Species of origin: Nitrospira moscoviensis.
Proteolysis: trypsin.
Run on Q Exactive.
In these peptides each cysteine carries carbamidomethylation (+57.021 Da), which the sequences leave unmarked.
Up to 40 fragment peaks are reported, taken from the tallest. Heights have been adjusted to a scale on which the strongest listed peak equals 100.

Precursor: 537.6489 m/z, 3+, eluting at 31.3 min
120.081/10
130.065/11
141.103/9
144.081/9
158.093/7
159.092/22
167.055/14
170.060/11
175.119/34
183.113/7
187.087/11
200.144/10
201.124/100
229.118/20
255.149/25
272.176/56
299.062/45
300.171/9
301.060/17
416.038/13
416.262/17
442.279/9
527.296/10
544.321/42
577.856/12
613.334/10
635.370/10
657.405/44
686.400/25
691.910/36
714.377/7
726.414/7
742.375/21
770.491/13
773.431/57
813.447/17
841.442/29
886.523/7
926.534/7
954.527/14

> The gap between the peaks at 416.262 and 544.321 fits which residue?
The gap is 128.059, which matches glutamine (Q), residue mass 128.059.

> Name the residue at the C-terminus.
Arginine (R)

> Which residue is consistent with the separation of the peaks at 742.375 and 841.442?
Delta = 99.067; match: valine (V) (residue mass 99.068).

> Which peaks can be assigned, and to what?
y1 (175.119) | y3 (416.262) | y4 (544.321) | y5 (657.405) | y6 (770.491) | y9++ (577.856) | y10++ (635.370) | y11++ (691.910) | b2 (229.118) | b5 (613.334) | b6 (742.375) | b7 (841.442) | b8 (954.527) | y1-NH3 (158.093) | y4-NH3 (527.296) | a2 (201.124) | a6 (714.377) | a7 (813.447) | a8 (926.534)

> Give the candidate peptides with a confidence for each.
DLLDREVILQQLR (high, 99%)

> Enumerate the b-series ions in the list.
b2, b5, b6, b7 and b8.